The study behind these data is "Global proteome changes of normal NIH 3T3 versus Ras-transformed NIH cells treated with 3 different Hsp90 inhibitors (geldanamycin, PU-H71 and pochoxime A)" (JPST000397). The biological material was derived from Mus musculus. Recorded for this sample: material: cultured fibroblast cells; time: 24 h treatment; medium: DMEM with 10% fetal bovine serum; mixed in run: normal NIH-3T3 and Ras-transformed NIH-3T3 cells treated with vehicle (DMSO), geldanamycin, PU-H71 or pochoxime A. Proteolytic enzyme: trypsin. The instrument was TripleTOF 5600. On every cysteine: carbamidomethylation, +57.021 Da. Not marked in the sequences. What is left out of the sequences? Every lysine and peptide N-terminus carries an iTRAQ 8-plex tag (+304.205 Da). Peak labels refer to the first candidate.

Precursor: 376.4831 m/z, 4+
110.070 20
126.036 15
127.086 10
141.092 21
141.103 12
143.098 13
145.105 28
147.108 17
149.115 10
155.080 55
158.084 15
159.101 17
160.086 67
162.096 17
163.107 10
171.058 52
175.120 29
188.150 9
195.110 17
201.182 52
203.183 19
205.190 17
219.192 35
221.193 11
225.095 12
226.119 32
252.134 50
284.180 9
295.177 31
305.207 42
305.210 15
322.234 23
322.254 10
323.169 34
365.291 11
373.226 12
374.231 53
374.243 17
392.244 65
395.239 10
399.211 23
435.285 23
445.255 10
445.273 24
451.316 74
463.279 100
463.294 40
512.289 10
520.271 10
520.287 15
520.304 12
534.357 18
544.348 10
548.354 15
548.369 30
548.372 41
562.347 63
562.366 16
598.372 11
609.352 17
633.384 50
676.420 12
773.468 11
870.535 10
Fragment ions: 463.279: b2 | 451.316: y1 | 392.244: b1 | 562.347: b3 | 633.384: b4 | 252.134: PPG internal | 548.372: y2 | 323.169: APPG internal | 226.119: PGA internal | 445.273: b2-H2O | 435.285: a2 | 534.357: a3 | 305.210: intact tag | 676.420: y4 | 773.468: y5 | 870.535: y6
Proposed sequence: SAVAPPGAPK (0.99)
Molecular formula: C54[13C]14H115N17[15N]2O18
Share of listed intensity explained: 38%
Backbone bonds with an ion: 8 of 9
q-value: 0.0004
Source protein: Eukaryotic peptide chain release factor GTP-binding subunit ERF3A (Gspt1, Q8R050)
Residues: 199-208